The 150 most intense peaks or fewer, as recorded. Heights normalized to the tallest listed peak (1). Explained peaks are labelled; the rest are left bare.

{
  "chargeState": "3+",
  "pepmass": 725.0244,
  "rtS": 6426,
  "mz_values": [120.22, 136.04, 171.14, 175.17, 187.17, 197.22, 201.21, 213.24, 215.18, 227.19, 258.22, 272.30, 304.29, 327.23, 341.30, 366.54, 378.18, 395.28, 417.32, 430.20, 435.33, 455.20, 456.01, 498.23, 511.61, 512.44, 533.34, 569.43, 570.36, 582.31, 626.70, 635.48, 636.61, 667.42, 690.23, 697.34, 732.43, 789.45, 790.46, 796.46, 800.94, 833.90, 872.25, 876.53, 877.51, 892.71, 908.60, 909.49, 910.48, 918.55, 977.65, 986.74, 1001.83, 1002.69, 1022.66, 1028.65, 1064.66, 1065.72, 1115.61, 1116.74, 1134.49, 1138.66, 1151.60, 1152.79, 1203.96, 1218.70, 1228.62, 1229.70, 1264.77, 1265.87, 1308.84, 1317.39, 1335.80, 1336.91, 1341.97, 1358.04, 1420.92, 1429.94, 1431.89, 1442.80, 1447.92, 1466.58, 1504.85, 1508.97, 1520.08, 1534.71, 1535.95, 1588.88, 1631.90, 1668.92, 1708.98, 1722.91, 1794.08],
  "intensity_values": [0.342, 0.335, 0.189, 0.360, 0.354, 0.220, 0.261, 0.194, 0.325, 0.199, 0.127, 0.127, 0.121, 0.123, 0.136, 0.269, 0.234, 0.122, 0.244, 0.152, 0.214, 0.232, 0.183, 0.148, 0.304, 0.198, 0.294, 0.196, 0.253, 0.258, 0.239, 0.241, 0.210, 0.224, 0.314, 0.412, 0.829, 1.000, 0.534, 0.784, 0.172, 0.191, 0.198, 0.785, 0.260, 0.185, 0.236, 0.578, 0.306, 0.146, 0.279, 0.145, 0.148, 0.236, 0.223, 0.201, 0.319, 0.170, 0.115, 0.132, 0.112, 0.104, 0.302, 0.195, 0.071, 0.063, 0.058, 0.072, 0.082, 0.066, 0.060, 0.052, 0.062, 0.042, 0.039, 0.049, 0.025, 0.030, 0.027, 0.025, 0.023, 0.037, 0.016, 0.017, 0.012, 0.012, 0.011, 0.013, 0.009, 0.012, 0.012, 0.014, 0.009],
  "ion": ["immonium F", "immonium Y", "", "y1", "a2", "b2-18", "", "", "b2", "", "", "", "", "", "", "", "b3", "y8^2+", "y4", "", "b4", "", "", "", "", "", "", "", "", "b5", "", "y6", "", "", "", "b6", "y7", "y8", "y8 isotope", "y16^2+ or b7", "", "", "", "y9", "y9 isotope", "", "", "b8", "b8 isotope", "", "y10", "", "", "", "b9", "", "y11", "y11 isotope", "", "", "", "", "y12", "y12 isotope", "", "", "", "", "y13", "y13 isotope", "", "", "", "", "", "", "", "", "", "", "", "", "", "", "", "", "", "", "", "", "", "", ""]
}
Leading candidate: [+26.0157]-TSYGFDVLLSSTSGPAFNAGR (strong, 90%)
Modified residues: an acetaldehyde adduct on the N-terminus; Theoretical neutral mass: 2172.0487 Da; Precursor mass error: +1.2 ppm; Share of listed intensity explained: 57%; Cleavages seen: 15 of 20; Observed mass: 2172.051 Da; Residues whose order the peaks leave open: T1-S2, V7-L8, A16-F17, N18-G20

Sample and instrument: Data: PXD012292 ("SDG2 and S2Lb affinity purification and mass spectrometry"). Sample species: Arabidopsis thaliana. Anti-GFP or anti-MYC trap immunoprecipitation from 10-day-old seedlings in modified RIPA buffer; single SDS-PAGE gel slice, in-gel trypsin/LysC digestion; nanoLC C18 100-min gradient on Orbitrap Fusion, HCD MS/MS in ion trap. Sample details: material: seedlings; time: 10 days old. Protease: trypsin. Mass spectrometer used: Orbitrap Fusion. The fragment scans are low resolution (about ±0.5 m/z).